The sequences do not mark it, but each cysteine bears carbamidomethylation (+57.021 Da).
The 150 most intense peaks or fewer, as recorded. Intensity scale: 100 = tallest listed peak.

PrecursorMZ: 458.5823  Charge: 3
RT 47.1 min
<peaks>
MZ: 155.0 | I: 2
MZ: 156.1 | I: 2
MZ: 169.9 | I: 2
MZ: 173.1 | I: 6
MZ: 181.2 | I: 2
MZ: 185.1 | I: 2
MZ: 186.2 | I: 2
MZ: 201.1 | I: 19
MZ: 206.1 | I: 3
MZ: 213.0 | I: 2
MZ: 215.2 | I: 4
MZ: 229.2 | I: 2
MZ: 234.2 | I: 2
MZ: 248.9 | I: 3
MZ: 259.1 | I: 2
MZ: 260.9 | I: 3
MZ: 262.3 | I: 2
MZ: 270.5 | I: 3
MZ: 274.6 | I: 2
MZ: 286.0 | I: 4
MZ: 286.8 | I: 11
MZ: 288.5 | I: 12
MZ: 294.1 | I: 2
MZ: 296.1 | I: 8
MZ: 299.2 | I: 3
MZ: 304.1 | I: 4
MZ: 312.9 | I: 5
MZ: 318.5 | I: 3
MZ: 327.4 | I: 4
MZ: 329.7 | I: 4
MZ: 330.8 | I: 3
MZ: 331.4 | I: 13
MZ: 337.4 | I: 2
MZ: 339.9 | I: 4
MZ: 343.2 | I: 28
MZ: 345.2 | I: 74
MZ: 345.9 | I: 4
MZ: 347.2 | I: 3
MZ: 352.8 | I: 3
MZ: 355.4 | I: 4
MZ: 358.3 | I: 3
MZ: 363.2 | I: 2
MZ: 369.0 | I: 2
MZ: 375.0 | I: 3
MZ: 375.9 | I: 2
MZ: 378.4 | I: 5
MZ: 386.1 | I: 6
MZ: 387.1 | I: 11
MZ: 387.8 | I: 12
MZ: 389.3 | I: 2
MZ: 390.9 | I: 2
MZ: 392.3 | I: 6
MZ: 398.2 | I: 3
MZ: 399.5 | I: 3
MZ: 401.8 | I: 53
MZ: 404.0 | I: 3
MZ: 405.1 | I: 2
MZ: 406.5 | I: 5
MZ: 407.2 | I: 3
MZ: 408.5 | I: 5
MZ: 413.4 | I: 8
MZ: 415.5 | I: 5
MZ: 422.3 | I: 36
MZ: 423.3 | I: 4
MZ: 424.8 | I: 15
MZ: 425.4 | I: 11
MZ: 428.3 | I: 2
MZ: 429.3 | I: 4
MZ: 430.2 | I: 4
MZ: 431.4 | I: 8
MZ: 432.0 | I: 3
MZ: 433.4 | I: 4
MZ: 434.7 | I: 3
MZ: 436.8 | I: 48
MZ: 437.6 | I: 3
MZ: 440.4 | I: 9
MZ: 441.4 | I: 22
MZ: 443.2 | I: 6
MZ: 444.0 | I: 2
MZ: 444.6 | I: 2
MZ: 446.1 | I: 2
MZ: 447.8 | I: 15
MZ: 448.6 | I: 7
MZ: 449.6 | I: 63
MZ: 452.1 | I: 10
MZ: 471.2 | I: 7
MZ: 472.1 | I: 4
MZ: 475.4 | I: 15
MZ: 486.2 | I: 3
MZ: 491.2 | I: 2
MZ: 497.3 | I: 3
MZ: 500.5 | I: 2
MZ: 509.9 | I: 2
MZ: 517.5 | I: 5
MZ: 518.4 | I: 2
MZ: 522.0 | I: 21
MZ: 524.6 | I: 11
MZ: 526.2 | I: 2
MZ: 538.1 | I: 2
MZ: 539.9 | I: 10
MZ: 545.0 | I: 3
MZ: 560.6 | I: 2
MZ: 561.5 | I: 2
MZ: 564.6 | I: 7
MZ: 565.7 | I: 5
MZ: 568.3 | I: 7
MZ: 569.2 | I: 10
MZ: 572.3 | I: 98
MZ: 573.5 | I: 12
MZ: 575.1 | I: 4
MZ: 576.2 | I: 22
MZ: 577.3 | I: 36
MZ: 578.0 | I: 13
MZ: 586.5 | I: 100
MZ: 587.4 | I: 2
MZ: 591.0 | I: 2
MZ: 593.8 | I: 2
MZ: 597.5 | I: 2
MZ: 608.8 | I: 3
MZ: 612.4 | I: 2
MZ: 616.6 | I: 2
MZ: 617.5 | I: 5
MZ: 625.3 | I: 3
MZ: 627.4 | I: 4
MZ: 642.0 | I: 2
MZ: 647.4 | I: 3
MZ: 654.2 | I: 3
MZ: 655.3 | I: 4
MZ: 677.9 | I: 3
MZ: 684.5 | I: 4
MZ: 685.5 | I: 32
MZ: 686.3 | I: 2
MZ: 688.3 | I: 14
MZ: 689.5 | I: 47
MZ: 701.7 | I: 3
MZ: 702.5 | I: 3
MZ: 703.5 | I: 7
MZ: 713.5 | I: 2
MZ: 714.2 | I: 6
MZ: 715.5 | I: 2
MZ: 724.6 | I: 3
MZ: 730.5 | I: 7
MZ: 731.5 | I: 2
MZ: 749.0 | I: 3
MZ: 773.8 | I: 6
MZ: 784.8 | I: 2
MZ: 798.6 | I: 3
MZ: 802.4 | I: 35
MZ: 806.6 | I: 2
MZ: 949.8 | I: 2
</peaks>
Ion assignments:
ion	m/z
y4++	286.8
b4++	288.5
y2+	296.1
y5++	343.2
b5++	345.2
b6++	401.8
y3+	425.4
b7++	475.4
b8++	539.9
y4+	572.3
b4+	576.2
y5+	685.5
y5+ isotope	686.3
b5+	689.5
b6+	802.4
ID: R(+6)HEFLIFEDR(+6)
Probability correct: 0.99
Modified residues: a heavy SILAC label on R1 and a heavy SILAC label on R10; Elemental formula: C50[13C]12H92N18O17; Precursor error: -2.9 ppm; Matched intensity: 34%; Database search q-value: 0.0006; Neutral mass: 1372.725 Da; Order not shown by the fragments: R1-F4, D9-R10

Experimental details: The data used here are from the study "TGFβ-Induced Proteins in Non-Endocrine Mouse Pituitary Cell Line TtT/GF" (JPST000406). The material is from Mus musculus. Experimental condition: strain: TtT/GF; material: cultured cells; silac mix: vehicle (light) and TGFβ (heavy); fraction: fraction 8. Proteins were subjected to digestion with trypsin. Mass spectrometer used: LTQ Orbitrap. Fragment masses are of low resolution, good to about 0.5 m/z.